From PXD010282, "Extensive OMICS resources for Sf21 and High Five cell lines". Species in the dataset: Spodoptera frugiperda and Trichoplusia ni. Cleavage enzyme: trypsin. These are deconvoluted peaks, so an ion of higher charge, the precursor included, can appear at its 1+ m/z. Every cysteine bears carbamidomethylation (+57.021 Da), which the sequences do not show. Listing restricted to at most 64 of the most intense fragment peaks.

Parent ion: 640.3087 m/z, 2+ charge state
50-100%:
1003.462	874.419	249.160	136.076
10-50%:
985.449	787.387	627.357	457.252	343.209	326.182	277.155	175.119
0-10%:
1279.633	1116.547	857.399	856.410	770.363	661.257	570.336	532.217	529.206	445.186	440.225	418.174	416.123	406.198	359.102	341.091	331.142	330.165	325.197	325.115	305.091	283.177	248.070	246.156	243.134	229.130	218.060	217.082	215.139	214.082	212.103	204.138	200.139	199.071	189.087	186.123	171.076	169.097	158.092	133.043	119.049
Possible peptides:
1. YLESCGLNPAR - 99%
Chemical formula: C54H86N16O18S
Monoisotopic mass: 1278.6027 Da
Mass error: +0.1 ppm
Explained intensity: 95%
Bonds covered: 10 of 10
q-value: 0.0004
Residues the ladder does not order: none
Interpreted peaks:
133.043 Imm-C(cam)
136.076 Imm-Y
158.092 y1-NH3
169.097 int. PA
175.119 y1
189.087 int. ES-CO
199.071 int. ES-H2O
212.103 int. NP
215.139 int. LE-CO
217.082 int. ES
218.060 int. CG
229.130 y2-NH3
243.134 int. LE
246.156 y2
248.070 int. SC
249.160 a2
277.155 b2
305.091 int. SCG
325.197 y3-H2O
326.182 y3-NH3
330.165 int. LES
331.142 int. CGL
343.209 y3
406.198 b3
418.174 int. SCGL
440.225 y4-NH3
445.186 int. CGLN
457.252 y4
570.336 y5
627.357 y6
770.363 y7-NH3
787.387 y7
856.410 y8-H2O
857.399 y8-NH3
874.419 y8
985.449 y9-H2O
1003.462 y9
1116.547 y10